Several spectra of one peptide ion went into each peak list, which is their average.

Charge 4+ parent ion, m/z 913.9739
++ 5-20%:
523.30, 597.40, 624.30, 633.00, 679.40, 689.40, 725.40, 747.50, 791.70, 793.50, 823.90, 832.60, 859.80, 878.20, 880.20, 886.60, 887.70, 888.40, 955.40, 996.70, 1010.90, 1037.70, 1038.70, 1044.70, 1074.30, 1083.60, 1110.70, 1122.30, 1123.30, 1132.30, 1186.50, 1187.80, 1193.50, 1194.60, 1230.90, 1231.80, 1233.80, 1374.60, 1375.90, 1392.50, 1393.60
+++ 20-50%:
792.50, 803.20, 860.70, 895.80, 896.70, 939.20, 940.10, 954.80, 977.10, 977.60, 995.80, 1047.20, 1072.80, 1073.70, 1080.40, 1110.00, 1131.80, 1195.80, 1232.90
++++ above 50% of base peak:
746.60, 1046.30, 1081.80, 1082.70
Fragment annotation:
523.30	b5
597.40	b11^2 or y17^3
624.30	b6
633.00	b12^2
679.40	y6
725.40	b7
746.60	b14^2
792.50	y7
793.50	y7 13C
832.60	b16^2
895.80	y17^2
939.20	y18^2
995.80	y19^2
1046.30	y20^2
1080.40	b10
1081.80	y21^2
1193.50	b11
1194.60	b11 13C
1230.90	y24^2
1232.90	b24^2
1374.60	b27^2 or b13-H2O
1392.50	b13
1393.60	b13 13C
Hits:
* Q(pyro)SKPVTTPEEIAQVATISANGDKDIGNIISDAMKK, near certain, 99%
Modified residues: cyclisation to pyroglutamate on Q1; Calculated mass: 3651.8666 Da; Bond coverage: 15 of 34

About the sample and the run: The specimen is from Rattus norvegicus. Fragmentation technique: CID. Fragment m/z values are accurate only to about 0.5.